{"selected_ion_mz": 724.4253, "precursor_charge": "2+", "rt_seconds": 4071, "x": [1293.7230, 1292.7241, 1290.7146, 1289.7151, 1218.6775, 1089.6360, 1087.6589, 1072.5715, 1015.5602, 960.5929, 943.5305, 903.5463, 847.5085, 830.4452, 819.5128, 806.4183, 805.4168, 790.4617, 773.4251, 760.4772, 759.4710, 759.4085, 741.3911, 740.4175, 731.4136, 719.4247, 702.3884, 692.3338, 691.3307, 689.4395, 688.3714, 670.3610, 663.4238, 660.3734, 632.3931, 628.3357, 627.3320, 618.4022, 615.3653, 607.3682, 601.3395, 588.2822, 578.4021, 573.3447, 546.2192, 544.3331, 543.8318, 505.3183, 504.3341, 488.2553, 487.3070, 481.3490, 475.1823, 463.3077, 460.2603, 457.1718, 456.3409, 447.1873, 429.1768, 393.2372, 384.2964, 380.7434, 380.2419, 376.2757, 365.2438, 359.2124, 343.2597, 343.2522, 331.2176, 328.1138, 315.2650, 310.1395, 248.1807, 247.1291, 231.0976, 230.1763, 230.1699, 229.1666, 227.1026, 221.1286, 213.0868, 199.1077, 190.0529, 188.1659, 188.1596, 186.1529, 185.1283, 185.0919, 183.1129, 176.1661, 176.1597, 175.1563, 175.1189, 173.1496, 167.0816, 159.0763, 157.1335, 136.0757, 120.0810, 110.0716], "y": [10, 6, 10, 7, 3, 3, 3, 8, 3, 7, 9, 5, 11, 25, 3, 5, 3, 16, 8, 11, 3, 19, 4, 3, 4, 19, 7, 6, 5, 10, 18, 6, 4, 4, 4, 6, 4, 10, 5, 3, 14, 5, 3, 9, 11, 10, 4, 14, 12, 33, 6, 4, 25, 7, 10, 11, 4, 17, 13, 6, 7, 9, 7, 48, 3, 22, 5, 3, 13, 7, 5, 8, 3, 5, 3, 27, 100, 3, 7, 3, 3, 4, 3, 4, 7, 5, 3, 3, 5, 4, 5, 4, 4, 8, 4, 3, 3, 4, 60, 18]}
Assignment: [TMT6plex]-EELSAALEK[TMT6plex]
Estimated confidence: near certain, 99%
Modifications: a TMT 6/10/11-plex tag on the N-terminus and a TMT 6/10/11-plex tag on K9 | Calculated mass: 1446.8336 Da | Error: +1.7 ppm | Matched intensity: 45% | Protein match: TATA element modulatory factor (TMF1, P82094) | Position in protein: 694-702 | Species: Homo sapiens | Observed mass: 1446.836 Da | Order not shown by the fragments: none
Peak labels: 376.2757 -> y1 | 505.3183 -> y2 | 618.4022 -> y3 | 689.4395 -> y4 | 760.4772 -> y5 | 380.7434 -> y5^2 | 847.5085 -> y6 | 960.5929 -> y7 | 1089.6360 -> y8 | 359.2124 -> b1 | 488.2553 -> b2 | 601.3395 -> b3 | 688.3714 -> b4 | 759.4085 -> b5 | 830.4452 -> b6 | 943.5305 -> b7 | 1072.5715 -> b8 | 487.3070 -> y2-18 | 670.3610 -> b4-18 | 741.3911 -> b5-18 | 331.2176 -> a1 | 460.2603 -> a2 | 573.3447 -> a3 | 660.3734 -> a4 | 731.4136 -> a5 | 230.1699 -> cleaved tag

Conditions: The sample derives from Homo sapiens. The protease used was trypsin. The spectra come from Q Exactive HF, and fragmentation was by HCD.